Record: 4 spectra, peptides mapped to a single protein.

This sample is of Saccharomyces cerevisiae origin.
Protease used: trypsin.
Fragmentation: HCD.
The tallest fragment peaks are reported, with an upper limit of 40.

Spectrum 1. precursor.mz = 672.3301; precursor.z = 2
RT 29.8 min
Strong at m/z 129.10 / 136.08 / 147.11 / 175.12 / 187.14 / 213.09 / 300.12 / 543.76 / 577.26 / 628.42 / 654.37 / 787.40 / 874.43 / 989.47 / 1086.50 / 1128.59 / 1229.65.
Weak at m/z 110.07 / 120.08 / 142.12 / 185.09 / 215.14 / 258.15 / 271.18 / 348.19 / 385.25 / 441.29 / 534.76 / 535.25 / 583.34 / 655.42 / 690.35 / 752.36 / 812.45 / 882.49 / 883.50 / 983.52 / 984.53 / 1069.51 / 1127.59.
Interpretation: SGLPDSPLNDNSK
How sure: almost certain, 99%
Close rivals: none
Assignments: y1 147.11, y3 348.19, y5 577.26, y6 690.35, y7 787.40, y8 874.43, y9 989.47, y10 1086.50, y10 2+ 543.76, b3 258.15, y1-H2O 129.10, y10-H2O 2+ 534.76, y10-NH3 2+ 535.25, int SP 185.09, int PD 213.09, int PDS 300.12

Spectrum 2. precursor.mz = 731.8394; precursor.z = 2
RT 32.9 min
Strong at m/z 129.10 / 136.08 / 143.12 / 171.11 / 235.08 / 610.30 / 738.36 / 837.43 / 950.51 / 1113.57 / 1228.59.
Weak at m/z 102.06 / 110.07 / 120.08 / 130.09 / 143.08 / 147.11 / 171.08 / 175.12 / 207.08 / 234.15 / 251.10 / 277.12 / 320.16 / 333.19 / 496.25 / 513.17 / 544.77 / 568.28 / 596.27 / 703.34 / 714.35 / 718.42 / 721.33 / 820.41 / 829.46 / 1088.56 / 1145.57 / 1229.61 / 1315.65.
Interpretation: M[+15.9949]SN[+0.9840]YLVQNYGTR
How sure: almost certain, 99%
Close rivals: none
Assignments: y1 175.12, y3 333.19, y4 496.25, y5 610.30, y6 738.36, y7 837.43, y8 950.51, y9 1113.57, y10 1228.59, y11 1315.65, b2 235.08, b4 513.17, y6-NH3 721.33, b2-CH4SO 171.08, a2 207.08, imm. Y 136.08

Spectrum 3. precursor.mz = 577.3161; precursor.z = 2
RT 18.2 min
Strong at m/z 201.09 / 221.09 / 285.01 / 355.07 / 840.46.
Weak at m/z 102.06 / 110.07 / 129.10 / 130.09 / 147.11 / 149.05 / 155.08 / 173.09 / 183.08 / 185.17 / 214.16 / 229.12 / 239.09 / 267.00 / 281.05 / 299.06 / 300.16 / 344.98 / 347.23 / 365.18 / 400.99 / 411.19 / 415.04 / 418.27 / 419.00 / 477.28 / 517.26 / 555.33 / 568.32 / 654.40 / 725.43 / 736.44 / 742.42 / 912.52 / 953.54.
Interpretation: EALN[+0.9840]AVHATVK
How sure: almost certain, 99%
Close rivals: none
Assignments: y1 147.11, y3 347.23, y4 418.27, y5 555.33, y6 654.40, y7 725.43, y8 840.46, y9 953.54, y9 2+ 477.28, b2 201.09, y1-H2O 129.10, y1-NH3 130.09, b2-H2O 183.08, b4-H2O 411.19, a1 102.06, a2 173.09, int LN[+0.9840] 229.12, int ALN[+0.9840] 300.16, imm. H 110.07

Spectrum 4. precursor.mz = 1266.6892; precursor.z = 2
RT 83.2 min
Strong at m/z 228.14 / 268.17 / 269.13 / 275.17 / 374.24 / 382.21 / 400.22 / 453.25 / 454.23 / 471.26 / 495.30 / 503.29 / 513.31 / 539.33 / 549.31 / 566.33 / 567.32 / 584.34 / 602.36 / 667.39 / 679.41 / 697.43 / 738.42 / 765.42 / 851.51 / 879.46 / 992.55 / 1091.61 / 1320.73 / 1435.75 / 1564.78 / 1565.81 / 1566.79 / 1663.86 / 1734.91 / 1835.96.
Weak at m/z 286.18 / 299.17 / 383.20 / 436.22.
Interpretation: LNATLAITAVEN[+0.9840]GATVLNYVEVQK
How sure: almost certain, 99%
Close rivals: none
Assignments: y2 275.17, y3 374.24, y4 503.29, y5 602.36, y6 765.42, y7 879.46, y8 992.55, y9 1091.61, y12 1320.73, y13 1435.75, y14 1564.78, y15 1663.86, y16 1734.91, y17 1835.96, b2 228.14, b3 299.17, b4 400.22, b5 513.31, b6 584.34, b7 697.43, b4-H2O 382.21, b4-NH3 383.20, b5-H2O 495.30, b6-H2O 566.33, b6-NH3 567.32, b7-H2O 679.41, b9-H2O 851.51

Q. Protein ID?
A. Glycerol-3-phosphate dehydrogenase, mitochondrial (GUT2, P32191).

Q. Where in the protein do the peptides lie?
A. LNATLAITAVENGATVLNYVEVQK (226-249), SGLPDSPLNDNSK (299-311), MSNYLVQNYGTR (519-530), EALNAVHATVK (610-620).

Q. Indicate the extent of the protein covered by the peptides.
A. The coverage comes to 60 of 649 residues, or 9%.